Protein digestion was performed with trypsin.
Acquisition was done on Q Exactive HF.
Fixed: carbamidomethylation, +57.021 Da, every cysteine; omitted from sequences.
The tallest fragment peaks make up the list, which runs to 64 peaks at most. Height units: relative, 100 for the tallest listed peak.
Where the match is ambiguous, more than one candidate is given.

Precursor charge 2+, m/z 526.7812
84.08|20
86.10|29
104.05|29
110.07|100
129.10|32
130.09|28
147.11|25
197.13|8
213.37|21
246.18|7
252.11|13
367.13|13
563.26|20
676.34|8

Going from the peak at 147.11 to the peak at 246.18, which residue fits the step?
Measured gap 99.07 versus residue mass 99.07: a match to valine (V).

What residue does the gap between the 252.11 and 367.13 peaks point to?
Subtraction gives 115.02, which matches the residue mass of aspartate (D) (115.03).

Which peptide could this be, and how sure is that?
HNDPVIMVK
Estimated confidence: 0.90
Other possibilities: HNDPIVMVK (0.10)
More than one peptide fits the precursor and some of the fragments.

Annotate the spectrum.
Imm-K-NH3 = 84.08, Imm-L/I = 86.10, Imm-M = 104.05, Imm-H = 110.07, y1-H2O = 129.10, y1-NH3 = 130.09, y1 = 147.11, internal PV = 197.13, y2 = 246.18, b2 = 252.11, b3 = 367.13, b5 = 563.26, b6 = 676.34

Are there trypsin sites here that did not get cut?
No site was missed.

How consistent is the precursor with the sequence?
The theoretical m/z is 526.7815, which gives an error of -0.6 ppm.